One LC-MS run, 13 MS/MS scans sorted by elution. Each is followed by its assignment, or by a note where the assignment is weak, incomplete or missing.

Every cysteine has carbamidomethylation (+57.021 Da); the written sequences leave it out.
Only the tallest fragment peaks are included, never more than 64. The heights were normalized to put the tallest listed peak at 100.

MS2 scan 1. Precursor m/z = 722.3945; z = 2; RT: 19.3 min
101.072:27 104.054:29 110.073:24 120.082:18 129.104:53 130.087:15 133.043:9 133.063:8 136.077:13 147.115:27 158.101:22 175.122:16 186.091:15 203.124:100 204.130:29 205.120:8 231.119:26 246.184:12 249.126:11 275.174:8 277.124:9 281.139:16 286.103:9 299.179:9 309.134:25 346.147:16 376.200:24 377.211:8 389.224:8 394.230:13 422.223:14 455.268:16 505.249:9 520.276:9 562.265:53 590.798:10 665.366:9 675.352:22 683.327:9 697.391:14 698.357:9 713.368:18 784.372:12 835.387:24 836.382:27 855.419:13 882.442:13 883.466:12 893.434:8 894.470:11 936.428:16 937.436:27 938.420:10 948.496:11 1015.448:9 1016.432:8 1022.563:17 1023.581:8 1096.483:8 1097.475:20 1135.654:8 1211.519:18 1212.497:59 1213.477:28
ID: GGGHIKDEVFGTVK
Est. probability: 0.95
Intensity explained: 22%; Measured neutral mass: 1442.774 Da; Order not shown by the fragments: G3-H4, D7-T12
Annotated peaks: imm(H) 110.073 | imm(F) 120.082 | y1-H2O 129.104 | y1-NH3 130.087 | y1 147.115 | y2 246.184 | a4 281.139 | b4 309.134 | b5 422.223 | b12-H2O²⁺ 590.798 | y12²⁺ 665.366 | y8 894.470 | y9 1022.563 | y10 1135.654

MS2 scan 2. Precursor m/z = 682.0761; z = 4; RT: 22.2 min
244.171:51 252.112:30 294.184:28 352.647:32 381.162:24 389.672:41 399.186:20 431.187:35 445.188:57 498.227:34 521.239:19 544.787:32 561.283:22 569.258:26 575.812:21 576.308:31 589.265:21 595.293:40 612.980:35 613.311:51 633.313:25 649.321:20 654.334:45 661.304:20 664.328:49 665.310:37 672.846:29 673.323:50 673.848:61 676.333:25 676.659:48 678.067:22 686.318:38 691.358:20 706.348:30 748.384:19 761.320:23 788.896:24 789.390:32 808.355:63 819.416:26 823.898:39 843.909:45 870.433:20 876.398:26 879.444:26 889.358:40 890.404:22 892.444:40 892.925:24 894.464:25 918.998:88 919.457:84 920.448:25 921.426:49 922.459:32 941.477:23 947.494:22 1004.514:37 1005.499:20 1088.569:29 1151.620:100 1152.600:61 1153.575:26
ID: GGHAEHDGQPYCHKPCYGILFGPK
Est. probability: 0.90
Intensity explained: 24%; Measured neutral mass: 2724.275 Da; Order not shown by the fragments: G1-H3, A4-H6, C12-K14, P15-G22, P23-K24
Annotated peaks: y2 244.171 | b3 252.112 | b7²⁺ 352.647 | b8²⁺ 381.162 | b9²⁺ 445.188 | y10²⁺ 576.308 | b6 589.265 | y15³⁺ 612.980 | y15³⁺ M+1 613.311 | b8 761.320 | y13²⁺ 788.896 | y14²⁺ 870.433 | b9 889.358 | y10 1151.620

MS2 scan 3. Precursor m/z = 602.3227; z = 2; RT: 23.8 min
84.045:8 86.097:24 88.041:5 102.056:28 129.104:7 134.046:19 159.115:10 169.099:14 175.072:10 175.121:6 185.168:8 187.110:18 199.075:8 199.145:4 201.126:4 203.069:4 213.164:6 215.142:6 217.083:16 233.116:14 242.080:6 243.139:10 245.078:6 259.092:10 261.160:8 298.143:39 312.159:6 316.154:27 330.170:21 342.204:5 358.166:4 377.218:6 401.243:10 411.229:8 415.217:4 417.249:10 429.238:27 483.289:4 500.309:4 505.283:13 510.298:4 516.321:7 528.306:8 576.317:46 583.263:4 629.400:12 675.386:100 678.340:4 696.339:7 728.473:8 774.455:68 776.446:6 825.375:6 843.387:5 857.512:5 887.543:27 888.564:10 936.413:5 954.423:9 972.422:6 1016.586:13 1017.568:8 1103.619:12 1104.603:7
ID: DSGSEVIVGVNK
Est. probability: 0.90
Intensity explained: 17%; Measured neutral mass: 1202.631 Da; Order not shown by the fragments: D1-S2, G3-S4, G9-V10, N11-K12
Annotated peaks: imm(E-H2O) 84.045 | imm(L/I) 86.097 | a1 88.041 | imm(E) 102.056 | y1-H2O 129.104 | a2 175.072 | b2 203.069 | b3-H2O 242.080 | y2 261.160 | y4 417.249 | y5 516.321 | y6 629.400 | y7 728.473 | y8 857.512

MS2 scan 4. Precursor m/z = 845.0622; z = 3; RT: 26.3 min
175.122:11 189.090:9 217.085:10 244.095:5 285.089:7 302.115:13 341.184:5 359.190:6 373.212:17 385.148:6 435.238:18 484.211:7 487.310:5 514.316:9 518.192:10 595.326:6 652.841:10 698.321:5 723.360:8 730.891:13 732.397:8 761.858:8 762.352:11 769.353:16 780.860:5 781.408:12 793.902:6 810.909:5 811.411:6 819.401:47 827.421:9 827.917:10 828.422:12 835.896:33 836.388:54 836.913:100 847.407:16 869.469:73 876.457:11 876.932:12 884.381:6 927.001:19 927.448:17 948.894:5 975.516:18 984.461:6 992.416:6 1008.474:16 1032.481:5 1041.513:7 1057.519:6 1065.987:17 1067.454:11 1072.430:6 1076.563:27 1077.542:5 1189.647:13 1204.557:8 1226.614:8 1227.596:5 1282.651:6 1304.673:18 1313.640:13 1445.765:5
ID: DTWDYTNPNLSGQGDPGSNPNKR
Est. probability: 0.90
Intensity explained: 30%; Measured neutral mass: 2532.165 Da; Order not shown by the fragments: D1-T2, Y5-N7, P8-L10, G12-Q13, G14-D15, P16-N19, P20-K22
Annotated peaks: y1 175.122 | a2 189.090 | b2 217.085 | b3-H2O 385.148 | y8²⁺ 435.238 | y4 514.316 | b4 518.192 | y16-NH3²⁺ 810.909 | y16-NH3²⁺ M+1 811.411 | y16²⁺ 819.401 | y8 869.469 | y19²⁺ 1008.474 | y10 1041.513 | y20²⁺ 1065.987 | y12 1226.614 | y13 1313.640

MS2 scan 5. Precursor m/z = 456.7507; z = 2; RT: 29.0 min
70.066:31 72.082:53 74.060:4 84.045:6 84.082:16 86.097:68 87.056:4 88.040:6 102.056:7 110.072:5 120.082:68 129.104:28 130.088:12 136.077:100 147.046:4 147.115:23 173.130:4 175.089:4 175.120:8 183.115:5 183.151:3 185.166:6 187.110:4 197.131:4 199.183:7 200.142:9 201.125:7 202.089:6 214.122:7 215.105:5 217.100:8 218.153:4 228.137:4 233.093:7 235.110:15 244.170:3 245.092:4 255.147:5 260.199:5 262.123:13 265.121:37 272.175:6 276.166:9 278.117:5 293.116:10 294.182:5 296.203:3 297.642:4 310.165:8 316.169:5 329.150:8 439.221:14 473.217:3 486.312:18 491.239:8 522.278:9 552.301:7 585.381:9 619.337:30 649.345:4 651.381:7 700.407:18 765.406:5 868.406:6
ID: FNVLYEK
Est. probability: 0.80
Measured neutral mass: 911.487 Da
Annotated peaks: imm(V) 72.082 | imm(E-H2O) 84.045 | imm(K-NH3) 84.082 | imm(L/I) 86.097 | imm(N) 87.056 | imm(E) 102.056 | imm(F) 120.082 | y1-H2O 129.104 | y1-NH3 130.088 | imm(Y) 136.077 | y1 147.115 | internal NV 214.122 | b2-NH3 245.092 | b2 262.123 | internal YE-CO 265.121 | internal YE 293.116 | y3 439.221 | y4 552.301 | b5-H2O 619.337 | y5 651.381 | y6 765.406

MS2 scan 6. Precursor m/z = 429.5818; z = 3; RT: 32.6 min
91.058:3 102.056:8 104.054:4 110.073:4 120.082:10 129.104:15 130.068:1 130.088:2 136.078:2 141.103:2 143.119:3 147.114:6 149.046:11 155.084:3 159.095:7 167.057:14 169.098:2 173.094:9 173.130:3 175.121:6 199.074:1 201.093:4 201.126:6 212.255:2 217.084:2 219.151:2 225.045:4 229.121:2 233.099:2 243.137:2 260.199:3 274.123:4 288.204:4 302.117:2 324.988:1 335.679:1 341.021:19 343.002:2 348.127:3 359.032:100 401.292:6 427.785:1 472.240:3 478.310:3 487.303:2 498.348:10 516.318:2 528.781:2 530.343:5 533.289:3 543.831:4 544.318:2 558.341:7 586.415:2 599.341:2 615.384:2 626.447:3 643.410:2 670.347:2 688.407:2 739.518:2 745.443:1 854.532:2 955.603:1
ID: AEMTDIKPILR
Est. probability: 0.99
Intensity explained: 20%; Measured neutral mass: 1285.724 Da; Order not shown by the fragments: A1-E2
Annotated peaks: imm(E) 102.056 | imm(M) 104.054 | a2 173.094 | y1 175.121 | b2 201.093 | y2 288.204 | y3 401.292 | y7²⁺ 427.785 | y8²⁺ 478.310 | y4 498.348 | y9²⁺ 543.831 | y10-H2O²⁺ 599.341 | y5 626.447 | y6 739.518 | y7 854.532 | y8 955.603

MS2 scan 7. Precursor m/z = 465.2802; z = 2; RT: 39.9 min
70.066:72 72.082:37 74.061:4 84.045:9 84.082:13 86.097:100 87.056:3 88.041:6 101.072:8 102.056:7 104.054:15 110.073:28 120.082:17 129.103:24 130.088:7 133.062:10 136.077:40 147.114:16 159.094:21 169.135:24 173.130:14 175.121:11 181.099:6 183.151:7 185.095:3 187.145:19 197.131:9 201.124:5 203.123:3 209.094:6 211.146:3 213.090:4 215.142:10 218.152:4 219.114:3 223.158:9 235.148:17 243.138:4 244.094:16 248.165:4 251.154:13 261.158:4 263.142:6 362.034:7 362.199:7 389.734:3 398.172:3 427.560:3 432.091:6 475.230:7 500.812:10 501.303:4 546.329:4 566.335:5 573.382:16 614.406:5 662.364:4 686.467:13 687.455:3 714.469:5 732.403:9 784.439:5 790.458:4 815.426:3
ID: NELVQKAK
Est. probability: 0.20
Competing matches: DQLSLVVR (0.05)
Measured neutral mass: 928.546 Da
Annotated peaks under the best match: imm(V) 72.082 | imm(E-H2O) 84.045 | imm(K-NH3) 84.082 | imm(L/I) 86.097 | a1 87.056 | imm(Q) 101.072 | imm(E) 102.056 | y1-H2O 129.103 | y1-NH3 130.088 | y1 147.114 | y2-NH3 201.124 | y2 218.152 | b2 244.094 | y5 573.382 | y6 686.467

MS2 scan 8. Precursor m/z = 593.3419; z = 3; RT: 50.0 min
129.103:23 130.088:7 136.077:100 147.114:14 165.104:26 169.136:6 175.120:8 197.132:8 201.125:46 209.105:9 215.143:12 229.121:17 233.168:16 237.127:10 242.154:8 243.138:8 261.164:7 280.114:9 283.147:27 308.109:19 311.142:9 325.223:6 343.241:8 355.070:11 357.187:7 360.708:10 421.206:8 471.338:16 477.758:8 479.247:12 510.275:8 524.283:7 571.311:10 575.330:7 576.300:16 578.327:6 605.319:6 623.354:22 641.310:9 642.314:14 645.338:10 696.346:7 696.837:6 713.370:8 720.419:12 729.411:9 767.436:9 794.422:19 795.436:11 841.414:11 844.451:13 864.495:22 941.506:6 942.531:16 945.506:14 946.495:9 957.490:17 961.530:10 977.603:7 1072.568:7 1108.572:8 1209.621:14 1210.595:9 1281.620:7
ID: AGPVQAVPPPPPVPTEPK
Est. probability: 0.90
Intensity explained: 19%; Measured neutral mass: 1777.004 Da; Order not shown by the fragments: A1-A6, P12-V13, P14-P17
Annotated peaks: y1-H2O 129.103 | y1-NH3 130.088 | y1 147.114 | y4-NH3²⁺ 229.121 | b6 524.283 | y5 571.311 | y11²⁺ 578.327 | b7 623.354 | b8 720.419 | y7 767.436 | y8 864.495 | y9 961.530

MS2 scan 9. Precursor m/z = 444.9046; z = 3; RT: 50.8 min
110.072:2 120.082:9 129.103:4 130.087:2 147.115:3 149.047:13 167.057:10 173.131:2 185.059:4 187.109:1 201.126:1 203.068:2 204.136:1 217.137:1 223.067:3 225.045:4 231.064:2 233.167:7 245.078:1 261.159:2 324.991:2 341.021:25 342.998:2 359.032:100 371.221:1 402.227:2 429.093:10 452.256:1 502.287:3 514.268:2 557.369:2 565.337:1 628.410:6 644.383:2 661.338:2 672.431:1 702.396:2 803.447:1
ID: DDVSLTHLTFGK
Est. probability: 0.90
Intensity explained: 15%; Measured neutral mass: 1331.692 Da; Order not shown by the fragments: S4-L5, T9-F10
Annotated peaks: imm(H) 110.072 | imm(F) 120.082 | y1-H2O 129.103 | y1-NH3 130.087 | y1 147.115 | y2-NH3 187.109 | a2 203.068 | y2 204.136 | b2 231.064 | y7²⁺ 402.227 | y4 452.256 | y9²⁺ 502.287 | y5 565.337 | y6 702.396 | y7 803.447

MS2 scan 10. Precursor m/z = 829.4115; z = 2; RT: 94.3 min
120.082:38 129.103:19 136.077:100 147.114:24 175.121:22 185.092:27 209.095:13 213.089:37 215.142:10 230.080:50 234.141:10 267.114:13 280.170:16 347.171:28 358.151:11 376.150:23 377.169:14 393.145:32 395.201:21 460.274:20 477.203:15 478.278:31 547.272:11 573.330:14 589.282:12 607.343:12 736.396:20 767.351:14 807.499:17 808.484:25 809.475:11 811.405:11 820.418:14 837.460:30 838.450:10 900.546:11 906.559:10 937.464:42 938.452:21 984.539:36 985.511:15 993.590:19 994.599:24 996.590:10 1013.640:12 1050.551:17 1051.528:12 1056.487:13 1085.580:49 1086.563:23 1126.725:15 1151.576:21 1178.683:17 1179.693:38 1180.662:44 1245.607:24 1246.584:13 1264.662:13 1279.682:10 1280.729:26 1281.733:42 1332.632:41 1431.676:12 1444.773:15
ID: EPVSCTFTYLLGDR
Est. probability: 0.99
Intensity explained: 33%; Measured neutral mass: 1656.808 Da; Order not shown by the fragments: E1-P2, G12-D13
Annotated peaks: imm(F) 120.082 | imm(Y) 136.077 | y1 175.121 | b2-H2O 209.095 | y3 347.171 | b4-H2O 395.201 | y5 573.330 | y6 736.396 | y7-NH3 820.418 | y7 837.460 | y8 984.539 | y9 1085.580 | y10 1245.607 | y11 1332.632 | y12 1431.676

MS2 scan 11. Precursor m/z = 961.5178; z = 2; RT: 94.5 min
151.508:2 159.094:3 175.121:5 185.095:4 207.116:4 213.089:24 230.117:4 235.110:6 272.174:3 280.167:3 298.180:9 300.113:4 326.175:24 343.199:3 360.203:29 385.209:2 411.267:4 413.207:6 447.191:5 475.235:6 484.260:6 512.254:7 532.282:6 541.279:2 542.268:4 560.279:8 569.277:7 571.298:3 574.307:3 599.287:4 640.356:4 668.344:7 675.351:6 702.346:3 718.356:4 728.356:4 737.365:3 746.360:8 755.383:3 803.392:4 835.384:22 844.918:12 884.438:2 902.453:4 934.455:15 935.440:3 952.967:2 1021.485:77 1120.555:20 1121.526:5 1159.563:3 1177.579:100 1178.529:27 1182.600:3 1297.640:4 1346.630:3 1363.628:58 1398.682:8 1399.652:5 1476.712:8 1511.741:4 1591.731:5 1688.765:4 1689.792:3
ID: PSLLITDSFNATYVQPR
Est. probability: 0.80
Measured neutral mass: 1921.021 Da
Annotated peaks: y1 175.121 | b2 185.095 | y2 272.174 | b3-H2O 280.167 | b3 298.180 | b4 411.267 | y10 1182.600 | y11 1297.640 | y12 1398.682 | y13 1511.741

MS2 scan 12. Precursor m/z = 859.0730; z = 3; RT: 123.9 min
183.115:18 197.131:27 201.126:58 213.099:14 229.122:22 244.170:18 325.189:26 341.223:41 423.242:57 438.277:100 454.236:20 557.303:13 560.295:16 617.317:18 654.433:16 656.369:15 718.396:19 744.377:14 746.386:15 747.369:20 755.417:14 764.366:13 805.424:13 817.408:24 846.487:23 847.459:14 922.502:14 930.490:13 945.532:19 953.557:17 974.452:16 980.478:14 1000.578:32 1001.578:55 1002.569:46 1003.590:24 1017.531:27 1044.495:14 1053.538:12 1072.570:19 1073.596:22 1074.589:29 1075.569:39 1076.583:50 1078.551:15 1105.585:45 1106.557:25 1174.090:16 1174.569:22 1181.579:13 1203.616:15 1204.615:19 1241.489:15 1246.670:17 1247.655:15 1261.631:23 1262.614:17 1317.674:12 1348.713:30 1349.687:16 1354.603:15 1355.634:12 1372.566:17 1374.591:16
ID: EVGGMEMAHEGMIWSLAWHPLGH
Est. probability: 0.90
Intensity explained: 21%; Measured neutral mass: 2574.197 Da; Order not shown by the fragments: E1-V2, G3-I13, P20-L21, G22-H23
Annotated peaks: a2 201.126 | y2 213.099 | b2 229.122 | y4 423.242 | y5 560.295 | y6 746.386 | y7 817.408 | y8 930.490 | y9 1017.531 | y10 1203.616 | y10 M+1 1204.615 | b12-H2O 1241.489 | b13 1372.566

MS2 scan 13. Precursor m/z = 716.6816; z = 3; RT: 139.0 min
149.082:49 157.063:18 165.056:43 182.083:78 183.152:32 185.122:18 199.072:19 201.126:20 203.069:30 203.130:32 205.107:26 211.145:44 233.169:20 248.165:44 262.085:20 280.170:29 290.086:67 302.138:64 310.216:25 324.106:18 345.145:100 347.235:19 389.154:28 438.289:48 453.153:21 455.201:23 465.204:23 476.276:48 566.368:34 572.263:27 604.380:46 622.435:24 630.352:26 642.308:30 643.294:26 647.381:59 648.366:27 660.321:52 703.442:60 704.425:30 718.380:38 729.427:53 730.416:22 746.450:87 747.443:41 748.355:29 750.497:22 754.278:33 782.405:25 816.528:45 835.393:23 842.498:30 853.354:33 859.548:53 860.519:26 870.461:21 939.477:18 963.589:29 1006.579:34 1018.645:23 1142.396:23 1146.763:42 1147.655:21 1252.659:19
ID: SDVYCEVCEFLVK(carb)EVTK
Est. probability: 0.90
Intensity explained: 29%; Measured neutral mass: 2147.023 Da; Order not shown by the fragments: S1-D2, C5-E6, C8-F10, T16-K17
Annotated peaks: b2 203.069 | y2 248.165 | b3 302.138 | y3 347.235 | internal CEV 389.154 | internal YCE 453.153 | b4 465.204 | y4 476.276 | y5-NH3 630.352 | y5 647.381 | y6-NH3 729.427 | y6 746.450 | b6 754.278 | y7-NH3 842.498 | b7 853.354 | y7 859.548

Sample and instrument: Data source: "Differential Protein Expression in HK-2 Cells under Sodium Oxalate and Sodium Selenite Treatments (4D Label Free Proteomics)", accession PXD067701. The origin of the sample is Homo sapiens. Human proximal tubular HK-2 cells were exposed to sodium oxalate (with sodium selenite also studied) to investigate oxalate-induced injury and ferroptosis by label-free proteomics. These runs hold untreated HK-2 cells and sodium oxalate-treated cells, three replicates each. Experimental condition: strain: HK-2; material: cells. The digesting enzyme was trypsin. The instrument was Q Exactive, and the fragmentation method was HCD.